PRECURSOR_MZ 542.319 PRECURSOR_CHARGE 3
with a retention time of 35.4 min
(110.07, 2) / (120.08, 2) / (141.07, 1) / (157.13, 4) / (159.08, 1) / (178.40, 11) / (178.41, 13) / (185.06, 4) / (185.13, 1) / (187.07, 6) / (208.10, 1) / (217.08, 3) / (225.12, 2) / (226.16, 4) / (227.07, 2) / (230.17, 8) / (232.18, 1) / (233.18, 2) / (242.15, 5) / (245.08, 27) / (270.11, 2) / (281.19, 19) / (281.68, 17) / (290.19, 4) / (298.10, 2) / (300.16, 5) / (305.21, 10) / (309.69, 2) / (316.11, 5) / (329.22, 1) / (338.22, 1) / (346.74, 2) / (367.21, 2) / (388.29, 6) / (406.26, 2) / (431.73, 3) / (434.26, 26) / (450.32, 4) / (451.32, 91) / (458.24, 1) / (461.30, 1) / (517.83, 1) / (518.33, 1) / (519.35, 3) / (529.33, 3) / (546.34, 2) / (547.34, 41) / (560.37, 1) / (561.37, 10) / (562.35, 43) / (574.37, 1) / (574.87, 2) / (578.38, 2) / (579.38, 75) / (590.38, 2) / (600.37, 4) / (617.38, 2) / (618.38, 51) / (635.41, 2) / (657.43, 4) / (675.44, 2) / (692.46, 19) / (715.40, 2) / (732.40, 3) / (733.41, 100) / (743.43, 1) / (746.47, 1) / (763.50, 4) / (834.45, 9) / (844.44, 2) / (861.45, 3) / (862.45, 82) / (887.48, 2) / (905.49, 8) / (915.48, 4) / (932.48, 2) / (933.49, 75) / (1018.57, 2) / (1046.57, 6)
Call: [TMTpro]-ELADEALQK[TMTpro]
Confidence in the match: 0.99
Lower-ranked matches: none
Formula: C59[13C]14H123N13[15N]4O23 | Theoretical neutral mass: 1623.9329 Da | Explained intensity: 87% | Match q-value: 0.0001 | Protein match: Acetyl-coenzyme A synthetase, cytoplasmic (ACSS2, Q9NR19) | Species: Homo sapiens | Order taken from the database: none
Assigned peaks:
451.32: y1
226.16: y1++
579.38: y2
290.19: y2++
692.46: y3
346.74: y3++
763.50: y4
434.26: b1
547.34: b2
618.38: b3
733.41: b4
862.45: b5
933.49: b6
1046.57: b7
561.37: y2-H2O
562.35: y2-NH3
281.68: y2-NH3++
675.44: y3-NH3
338.22: y3-NH3++
746.47: y4-NH3
529.33: b2-H2O
600.37: b3-H2O
715.40: b4-H2O
844.44: b5-H2O
915.48: b6-H2O
406.26: a1
519.35: a2
590.38: a3
834.45: a5
905.49: a6
1018.57: a7
157.13: internal-LA-CO
159.08: internal-AD-CO
185.13: internal-LA
187.07: internal-AD
217.08: internal-DE-CO
227.07: internal-DE-H2O
242.15: internal-LQ
245.08: internal-DE
298.10: internal-ADE-H2O
300.16: internal-LAD
316.11: internal-ADE
305.21: tag ion

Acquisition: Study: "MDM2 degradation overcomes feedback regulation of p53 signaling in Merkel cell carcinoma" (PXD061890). Source species: Homo sapiens. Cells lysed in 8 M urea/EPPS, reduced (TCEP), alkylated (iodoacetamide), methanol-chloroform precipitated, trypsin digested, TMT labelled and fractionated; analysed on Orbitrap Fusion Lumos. The sample was digested using trypsin. The measurements used Orbitrap Fusion Lumos as the mass spectrometer and HCD for fragmentation.